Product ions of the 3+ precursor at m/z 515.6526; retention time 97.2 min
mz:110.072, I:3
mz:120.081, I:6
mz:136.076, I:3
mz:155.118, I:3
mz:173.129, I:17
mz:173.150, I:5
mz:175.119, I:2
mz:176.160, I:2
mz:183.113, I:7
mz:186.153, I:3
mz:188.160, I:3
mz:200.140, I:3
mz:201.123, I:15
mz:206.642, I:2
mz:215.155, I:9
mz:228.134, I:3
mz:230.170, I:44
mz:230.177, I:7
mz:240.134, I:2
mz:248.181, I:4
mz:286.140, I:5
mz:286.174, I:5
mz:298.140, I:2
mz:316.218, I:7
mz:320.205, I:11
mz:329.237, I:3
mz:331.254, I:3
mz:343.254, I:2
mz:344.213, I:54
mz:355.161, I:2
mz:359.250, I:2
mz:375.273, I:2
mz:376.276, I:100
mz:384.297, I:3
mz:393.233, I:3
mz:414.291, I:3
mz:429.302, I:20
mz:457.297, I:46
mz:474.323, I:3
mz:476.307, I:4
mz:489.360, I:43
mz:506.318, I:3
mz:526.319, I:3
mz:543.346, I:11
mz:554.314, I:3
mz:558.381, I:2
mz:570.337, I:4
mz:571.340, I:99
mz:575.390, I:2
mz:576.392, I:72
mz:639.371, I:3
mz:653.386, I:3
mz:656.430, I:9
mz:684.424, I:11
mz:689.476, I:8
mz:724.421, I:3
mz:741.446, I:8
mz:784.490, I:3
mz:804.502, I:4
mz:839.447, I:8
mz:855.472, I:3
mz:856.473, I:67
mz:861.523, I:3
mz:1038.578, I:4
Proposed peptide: [TMT6plex]-NINIGDISIK[TMT6plex]
Confidence: confident
Close rivals: none
Calculated monoisotopic mass: 1543.9339 Da | Mass error: +1.3 ppm | Matched intensity: 85% | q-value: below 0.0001 | Organism: Homo sapiens | Measured neutral mass: 1543.936 Da | Stretches of unproven order: none
Marked peaks:
mz:110.072, I:3, assignment:?
mz:120.081, I:6, assignment:?
mz:136.076, I:3, assignment:?
mz:155.118, I:3, assignment:?
mz:173.129, I:17, assignment:int. IS-CO
mz:173.150, I:5, assignment:?
mz:175.119, I:2, assignment:?
mz:176.160, I:2, assignment:?
mz:183.113, I:7, assignment:int. IS-H2O
mz:186.153, I:3, assignment:?
mz:188.160, I:3, assignment:?
mz:200.140, I:3, assignment:int. IN-CO
mz:201.123, I:15, assignment:int. IS
mz:206.642, I:2, assignment:?
mz:215.155, I:9, assignment:?
mz:228.134, I:3, assignment:int. IN
mz:230.170, I:44, assignment:intact tag
mz:230.177, I:7, assignment:?
mz:240.134, I:2, assignment:?
mz:248.181, I:4, assignment:?
mz:286.140, I:5, assignment:int. IGD
mz:286.174, I:5, assignment:?
mz:298.140, I:2, assignment:?
mz:316.218, I:7, assignment:a1
mz:320.205, I:11, assignment:?
mz:329.237, I:3, assignment:?
mz:331.254, I:3, assignment:?
mz:343.254, I:2, assignment:?
mz:344.213, I:54, assignment:b1
mz:355.161, I:2, assignment:?
mz:359.250, I:2, assignment:y1-NH3
mz:375.273, I:2, assignment:?
mz:376.276, I:100, assignment:y1
mz:384.297, I:3, assignment:?
mz:393.233, I:3, assignment:?
mz:414.291, I:3, assignment:?
mz:429.302, I:20, assignment:a2
mz:457.297, I:46, assignment:b2
mz:474.323, I:3, assignment:?
mz:476.307, I:4, assignment:?
mz:489.360, I:43, assignment:y2
mz:506.318, I:3, assignment:?
mz:526.319, I:3, assignment:?
mz:543.346, I:11, assignment:a3
mz:554.314, I:3, assignment:b3-NH3
mz:558.381, I:2, assignment:y3-H2O
mz:570.337, I:4, assignment:?
mz:571.340, I:99, assignment:b3
mz:575.390, I:2, assignment:?
mz:576.392, I:72, assignment:y3
mz:639.371, I:3, assignment:?
mz:653.386, I:3, assignment:?
mz:656.430, I:9, assignment:a4
mz:684.424, I:11, assignment:b4
mz:689.476, I:8, assignment:y4
mz:724.421, I:3, assignment:b5-NH3
mz:741.446, I:8, assignment:b5
mz:784.490, I:3, assignment:?
mz:804.502, I:4, assignment:y5
mz:839.447, I:8, assignment:b6-NH3
mz:855.472, I:3, assignment:?
mz:856.473, I:67, assignment:b6
mz:861.523, I:3, assignment:y6
mz:1038.578, I:4, assignment:b8-H2O

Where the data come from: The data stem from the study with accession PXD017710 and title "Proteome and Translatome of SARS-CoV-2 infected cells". Biological source: Homo sapiens. Recorded for this sample: run type: fraction series; material: cells; fraction: 6. Peptides were produced with trypsin as the protease. Instrument: Q Exactive HF, HCD.